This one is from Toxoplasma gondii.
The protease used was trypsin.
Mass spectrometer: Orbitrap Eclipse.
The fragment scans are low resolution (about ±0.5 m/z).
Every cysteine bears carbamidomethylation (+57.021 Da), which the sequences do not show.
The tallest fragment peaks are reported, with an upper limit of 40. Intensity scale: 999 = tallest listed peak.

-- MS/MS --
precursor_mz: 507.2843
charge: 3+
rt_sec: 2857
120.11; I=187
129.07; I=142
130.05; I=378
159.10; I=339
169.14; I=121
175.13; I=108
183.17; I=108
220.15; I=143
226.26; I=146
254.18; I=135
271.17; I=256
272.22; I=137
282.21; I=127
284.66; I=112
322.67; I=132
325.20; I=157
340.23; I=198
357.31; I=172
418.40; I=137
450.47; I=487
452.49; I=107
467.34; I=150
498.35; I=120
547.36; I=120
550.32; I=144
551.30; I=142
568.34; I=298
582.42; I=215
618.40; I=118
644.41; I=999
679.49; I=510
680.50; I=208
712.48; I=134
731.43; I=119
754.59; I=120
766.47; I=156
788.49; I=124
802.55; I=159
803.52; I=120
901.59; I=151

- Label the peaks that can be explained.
  679.49 (y6), 159.10 (imm. W), 568.34 (b5), 271.17 (b2), 582.42 (y5), 680.50 (y6 M+1), 357.31 (y3), 766.47 (y7), 467.34 (b4), 550.32 (b5-H2O), 129.07 (a1 or y1-H2O), 254.18 (b2-NH3), 754.59 (b6), 284.66 (b5++)

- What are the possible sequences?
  {"RNPVTWSPPQPLK": "high"}

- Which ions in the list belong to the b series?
  b2, b4, b5 and b6.

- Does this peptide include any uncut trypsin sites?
  The number of missed sites is 1: after R1.

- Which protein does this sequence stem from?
  Uncharacterized protein (TGME49_246720, A0A125YIW9), residues 255 to 267.

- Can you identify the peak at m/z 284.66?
  The ion b5++ gives the peak at m/z 284.66; it corresponds to the first 5 residues (RNPVT), charge 2+.